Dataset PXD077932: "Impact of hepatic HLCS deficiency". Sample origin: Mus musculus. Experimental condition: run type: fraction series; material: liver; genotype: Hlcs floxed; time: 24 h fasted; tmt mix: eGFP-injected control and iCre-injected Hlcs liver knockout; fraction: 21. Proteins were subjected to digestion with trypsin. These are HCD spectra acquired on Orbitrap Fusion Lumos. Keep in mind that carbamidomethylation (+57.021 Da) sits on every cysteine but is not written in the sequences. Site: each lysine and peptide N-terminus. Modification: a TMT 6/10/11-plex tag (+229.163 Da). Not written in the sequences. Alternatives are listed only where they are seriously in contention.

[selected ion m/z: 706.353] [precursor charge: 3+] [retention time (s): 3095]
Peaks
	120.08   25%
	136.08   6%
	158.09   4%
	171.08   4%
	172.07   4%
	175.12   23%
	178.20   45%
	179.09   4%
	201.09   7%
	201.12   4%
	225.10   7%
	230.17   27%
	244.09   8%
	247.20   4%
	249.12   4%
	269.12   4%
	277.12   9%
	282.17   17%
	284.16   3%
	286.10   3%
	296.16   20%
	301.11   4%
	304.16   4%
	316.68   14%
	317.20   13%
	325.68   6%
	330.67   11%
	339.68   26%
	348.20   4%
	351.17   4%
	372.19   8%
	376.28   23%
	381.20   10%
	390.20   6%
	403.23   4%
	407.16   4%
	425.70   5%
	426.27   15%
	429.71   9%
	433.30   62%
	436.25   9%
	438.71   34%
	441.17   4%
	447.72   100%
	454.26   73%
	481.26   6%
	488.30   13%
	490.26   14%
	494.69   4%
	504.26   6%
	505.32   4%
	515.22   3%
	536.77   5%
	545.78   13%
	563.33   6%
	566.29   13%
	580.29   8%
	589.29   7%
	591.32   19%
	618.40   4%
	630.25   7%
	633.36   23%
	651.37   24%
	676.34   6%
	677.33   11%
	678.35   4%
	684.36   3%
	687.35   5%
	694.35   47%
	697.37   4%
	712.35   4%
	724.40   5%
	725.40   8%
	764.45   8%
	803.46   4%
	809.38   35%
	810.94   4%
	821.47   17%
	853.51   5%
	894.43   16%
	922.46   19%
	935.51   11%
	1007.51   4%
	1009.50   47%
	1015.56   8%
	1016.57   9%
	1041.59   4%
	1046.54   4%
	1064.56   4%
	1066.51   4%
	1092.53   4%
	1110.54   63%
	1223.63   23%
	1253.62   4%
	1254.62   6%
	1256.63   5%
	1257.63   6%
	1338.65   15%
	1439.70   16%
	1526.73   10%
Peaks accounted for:
175.12  y1 +R
304.16  y2 +E
403.23  y3 +V
566.29  y4 +Y
694.35  y5 +Q
809.38  y6 +D
922.46  y7 +L
1009.50  y8 +S
1110.54  y9 +T
1223.63  y10 +I
1338.65  y11 +D
1439.70  y12 +T
1526.73  y13 +S
317.20  b1 +S
454.26  b2 +H
591.32  b3 +H
296.16  b3^2+
678.35  b4 +S
339.68  b4^2+
390.20  b5^2+ +T
894.43  b6 +D
447.72  b6^2+
1007.51  b7 +I
504.26  b7^2+
712.35  b11^2+
158.09  y1-17
676.34  y5-18
677.33  y5-17
1092.53  y9-18
436.25  b2-18
330.67  b4-18^2+
381.20  b5-18^2+
438.71  b6-18^2+
545.78  b8-18^2+
589.29  b9-18^2+
426.27  a2
563.33  a3
201.12  SL internal
225.10  HS internal
244.09  DQ internal
407.16  DQY internal
441.17  HSTD internal
136.08  Y immonium
230.17  tag ion
Best hit: SHHSTDITSLDQYVER - 99%
Modifications: only the fixed ones
Molecular formula: C87[13C]4H142N25[15N]O32
Cleavages seen: 15 of 15
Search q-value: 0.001
From protein: Endoplasmin (Hsp90b1, P08113)
Species: Mus musculus
Peptide ends: one end was not made by the enzyme
Residues whose order the peaks leave open: none